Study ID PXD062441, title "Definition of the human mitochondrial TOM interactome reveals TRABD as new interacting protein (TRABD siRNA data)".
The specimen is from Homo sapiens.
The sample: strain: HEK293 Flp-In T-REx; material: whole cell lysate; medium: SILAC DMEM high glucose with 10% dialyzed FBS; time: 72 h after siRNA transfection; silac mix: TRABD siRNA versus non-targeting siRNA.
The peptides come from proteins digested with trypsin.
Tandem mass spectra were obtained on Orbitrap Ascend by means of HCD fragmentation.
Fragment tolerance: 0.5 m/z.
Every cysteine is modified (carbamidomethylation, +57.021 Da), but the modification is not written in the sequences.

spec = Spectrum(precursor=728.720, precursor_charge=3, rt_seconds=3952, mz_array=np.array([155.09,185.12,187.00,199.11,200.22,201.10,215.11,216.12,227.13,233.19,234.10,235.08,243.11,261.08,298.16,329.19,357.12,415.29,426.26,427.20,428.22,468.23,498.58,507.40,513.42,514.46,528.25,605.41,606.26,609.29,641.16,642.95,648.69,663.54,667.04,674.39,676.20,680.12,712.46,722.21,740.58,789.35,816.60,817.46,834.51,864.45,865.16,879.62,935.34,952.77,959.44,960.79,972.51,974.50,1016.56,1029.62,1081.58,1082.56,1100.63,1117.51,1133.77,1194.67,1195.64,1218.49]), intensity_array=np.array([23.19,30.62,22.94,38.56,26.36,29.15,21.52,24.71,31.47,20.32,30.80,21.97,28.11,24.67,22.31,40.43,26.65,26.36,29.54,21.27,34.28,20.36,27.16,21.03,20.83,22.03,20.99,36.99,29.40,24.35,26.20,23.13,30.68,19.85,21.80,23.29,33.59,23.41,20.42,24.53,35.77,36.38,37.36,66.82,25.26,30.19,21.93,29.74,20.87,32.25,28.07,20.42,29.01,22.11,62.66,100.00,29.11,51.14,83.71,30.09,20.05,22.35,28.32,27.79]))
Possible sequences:
1. ILATGANVILTTGGIDDMCLK(+8) - 0.99
Chemical formula: C87[13C]6H162N22[15N]2O31S2 | Calculated mass: 2183.1421 Da | Explained intensity: 23% | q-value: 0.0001 | Taxon: Homo sapiens | Precursor neutral mass: 2183.138 Da
Peak assignments:
mz,ion
155.09,y1
199.11,a2
227.13,b2
298.16,b3
428.22,y3
674.39,y5
712.46,a8
740.58,b8
789.35,y6
865.16,y16(2+)
959.44,y8
1016.56,y9
1117.51,y10
1218.49,y11